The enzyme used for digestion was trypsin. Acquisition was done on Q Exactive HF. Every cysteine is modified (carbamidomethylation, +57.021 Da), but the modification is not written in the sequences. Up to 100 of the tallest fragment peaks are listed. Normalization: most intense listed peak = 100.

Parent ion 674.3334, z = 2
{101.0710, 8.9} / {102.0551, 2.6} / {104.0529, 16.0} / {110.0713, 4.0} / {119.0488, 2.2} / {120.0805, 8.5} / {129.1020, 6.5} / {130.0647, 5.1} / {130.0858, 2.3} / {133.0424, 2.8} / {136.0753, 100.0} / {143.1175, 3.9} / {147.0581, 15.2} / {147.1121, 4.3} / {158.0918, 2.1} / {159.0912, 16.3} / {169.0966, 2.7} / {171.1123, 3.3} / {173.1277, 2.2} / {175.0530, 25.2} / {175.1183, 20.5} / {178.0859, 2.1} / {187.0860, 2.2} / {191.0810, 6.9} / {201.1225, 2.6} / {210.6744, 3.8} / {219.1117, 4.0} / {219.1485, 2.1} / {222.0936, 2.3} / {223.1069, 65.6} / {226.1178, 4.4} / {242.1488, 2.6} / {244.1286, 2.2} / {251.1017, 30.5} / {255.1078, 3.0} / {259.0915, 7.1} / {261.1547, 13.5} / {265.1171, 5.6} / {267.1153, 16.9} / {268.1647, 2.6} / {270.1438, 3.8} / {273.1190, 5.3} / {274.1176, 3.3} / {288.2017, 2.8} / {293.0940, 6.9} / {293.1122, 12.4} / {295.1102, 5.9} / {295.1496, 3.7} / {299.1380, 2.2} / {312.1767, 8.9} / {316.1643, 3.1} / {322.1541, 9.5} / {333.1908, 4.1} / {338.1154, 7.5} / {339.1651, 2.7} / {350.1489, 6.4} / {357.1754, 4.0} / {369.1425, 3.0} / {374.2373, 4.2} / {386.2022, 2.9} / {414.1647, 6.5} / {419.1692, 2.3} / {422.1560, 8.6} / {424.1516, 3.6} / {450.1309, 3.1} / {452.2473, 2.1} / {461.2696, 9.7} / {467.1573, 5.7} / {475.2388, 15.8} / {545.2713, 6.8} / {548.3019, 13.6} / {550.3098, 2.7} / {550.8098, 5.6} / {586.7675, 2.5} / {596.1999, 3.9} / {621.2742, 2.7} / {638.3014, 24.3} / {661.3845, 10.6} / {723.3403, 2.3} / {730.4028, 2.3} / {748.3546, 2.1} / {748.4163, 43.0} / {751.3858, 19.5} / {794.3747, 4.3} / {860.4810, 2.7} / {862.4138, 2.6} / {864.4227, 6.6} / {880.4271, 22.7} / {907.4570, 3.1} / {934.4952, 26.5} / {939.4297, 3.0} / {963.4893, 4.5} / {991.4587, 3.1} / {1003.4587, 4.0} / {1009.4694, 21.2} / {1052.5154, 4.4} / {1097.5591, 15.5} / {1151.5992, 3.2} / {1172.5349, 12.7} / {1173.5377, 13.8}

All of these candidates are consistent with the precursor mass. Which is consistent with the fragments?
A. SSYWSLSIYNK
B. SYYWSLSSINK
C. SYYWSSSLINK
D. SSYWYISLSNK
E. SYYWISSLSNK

B
Matched b and y ions per candidate: 2 for A, 11 for B, 9 for C, 5 for D and 9 for E.

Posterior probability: 99%
Ions assigned:
mz,ion
147.1121,y1
261.1547,y2
374.2373,y3
461.2696,y4
548.3019,y5
661.3845,y6
748.4163,y7
934.4952,y8
1097.5591,y9
251.1017,b2
414.1647,b3
129.1020,y1-18
130.0858,y1-17
244.1286,y2-17
730.4028,y7-18
223.1069,a2
173.1277,internal SL-28
201.1225,internal SL
274.1176,internal WS
322.1541,internal YW-28
350.1489,internal YW
136.0753,imm Y
159.0912,imm W